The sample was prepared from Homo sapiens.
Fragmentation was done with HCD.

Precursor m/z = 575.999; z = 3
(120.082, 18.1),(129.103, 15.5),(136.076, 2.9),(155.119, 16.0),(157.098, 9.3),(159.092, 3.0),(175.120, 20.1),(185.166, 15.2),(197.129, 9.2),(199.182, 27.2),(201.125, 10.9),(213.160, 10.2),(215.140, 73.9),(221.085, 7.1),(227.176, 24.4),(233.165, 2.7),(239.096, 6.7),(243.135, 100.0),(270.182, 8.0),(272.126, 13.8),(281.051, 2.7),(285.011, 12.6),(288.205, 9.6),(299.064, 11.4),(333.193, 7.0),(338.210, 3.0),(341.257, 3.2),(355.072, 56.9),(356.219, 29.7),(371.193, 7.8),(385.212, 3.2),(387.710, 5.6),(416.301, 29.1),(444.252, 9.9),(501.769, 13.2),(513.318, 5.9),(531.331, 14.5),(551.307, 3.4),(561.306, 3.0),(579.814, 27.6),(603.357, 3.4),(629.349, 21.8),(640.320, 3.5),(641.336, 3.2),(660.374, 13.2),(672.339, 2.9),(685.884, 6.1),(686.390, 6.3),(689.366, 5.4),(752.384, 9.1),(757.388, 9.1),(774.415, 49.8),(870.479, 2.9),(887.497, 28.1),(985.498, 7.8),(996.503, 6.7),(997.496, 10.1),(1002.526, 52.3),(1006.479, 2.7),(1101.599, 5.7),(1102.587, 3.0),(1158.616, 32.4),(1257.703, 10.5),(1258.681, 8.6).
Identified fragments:
m/z 129.103: int VG-28
m/z 157.098: int VG
m/z 175.120: y1
m/z 185.166: int LV-28
m/z 199.182: int LL-28
m/z 213.160: int LV
m/z 215.140: a2
m/z 227.176: int LL
m/z 243.135: b2
m/z 270.182: int LVG
m/z 272.126: int GVD
m/z 288.205: y2
m/z 338.210: b3-18
m/z 356.219: b3
m/z 371.193: int VGVD
m/z 385.212: int GVDI
m/z 387.710: y6^2
m/z 416.301: y3
m/z 444.252: y7^2
m/z 501.769: y8^2
m/z 513.318: y4-18
m/z 531.331: y4
m/z 551.307: y9^2
m/z 579.814: y10^2
m/z 629.349: y11^2
m/z 660.374: y5
m/z 685.884: y12^2
m/z 686.390: y12^2 isotope
m/z 757.388: y6-17
m/z 774.415: y6
m/z 870.479: y7-17
m/z 887.497: y7
m/z 985.498: y8-17
m/z 1002.526: y8
m/z 1101.599: y9
m/z 1158.616: y10
m/z 1257.703: y11
Hits:
  IELLVGVDINEDKLR | 99%
Modifications: none; Elemental formula: C76H132N20O25; Bonds covered: 13 of 14; Protein: Small RNA 2'-O-methyltransferase (HENMT1, Q5T8I9); Residues whose order the peaks leave open: I1-E2